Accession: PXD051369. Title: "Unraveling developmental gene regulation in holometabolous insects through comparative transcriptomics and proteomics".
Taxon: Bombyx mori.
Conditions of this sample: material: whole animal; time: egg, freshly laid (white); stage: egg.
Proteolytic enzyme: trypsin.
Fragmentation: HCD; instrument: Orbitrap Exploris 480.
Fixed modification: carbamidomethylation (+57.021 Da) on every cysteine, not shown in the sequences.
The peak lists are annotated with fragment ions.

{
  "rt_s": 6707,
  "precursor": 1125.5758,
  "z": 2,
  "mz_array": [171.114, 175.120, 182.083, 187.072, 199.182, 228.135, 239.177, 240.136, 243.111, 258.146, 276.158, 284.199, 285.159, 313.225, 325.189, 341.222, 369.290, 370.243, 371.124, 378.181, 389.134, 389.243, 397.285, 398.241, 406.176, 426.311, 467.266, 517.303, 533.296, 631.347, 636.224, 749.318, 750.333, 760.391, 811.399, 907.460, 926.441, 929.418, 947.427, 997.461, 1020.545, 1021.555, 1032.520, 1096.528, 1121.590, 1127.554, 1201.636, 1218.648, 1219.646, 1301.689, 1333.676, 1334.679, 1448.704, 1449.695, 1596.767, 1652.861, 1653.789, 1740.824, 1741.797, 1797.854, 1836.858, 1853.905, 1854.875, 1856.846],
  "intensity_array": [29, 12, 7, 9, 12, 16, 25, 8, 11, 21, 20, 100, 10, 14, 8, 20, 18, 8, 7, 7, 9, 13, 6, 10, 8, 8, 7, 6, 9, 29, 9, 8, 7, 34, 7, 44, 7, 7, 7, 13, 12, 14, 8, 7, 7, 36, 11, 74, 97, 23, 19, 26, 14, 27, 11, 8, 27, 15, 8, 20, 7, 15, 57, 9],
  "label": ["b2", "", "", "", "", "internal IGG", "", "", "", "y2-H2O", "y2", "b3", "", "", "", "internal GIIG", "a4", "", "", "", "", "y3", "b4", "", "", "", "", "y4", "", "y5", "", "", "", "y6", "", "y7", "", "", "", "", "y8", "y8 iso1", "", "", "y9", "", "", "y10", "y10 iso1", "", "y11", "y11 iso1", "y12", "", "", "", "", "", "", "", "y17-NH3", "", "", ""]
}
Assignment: IGIIGGSGFDDPTLFENQIEK [secure, 99%]
PTMs: none | Elemental formula: C101H156N24O34 | Theoretical neutral mass: 2249.1216 Da | Matched intensity: 54% | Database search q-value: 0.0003 | From protein: S-methyl-5'-thioadenosine phosphorylase (733102, Q1HQ82) | Measured neutral mass: 2249.137 Da | Stretches of unproven order: I1-G2, G5-F9, E20-K21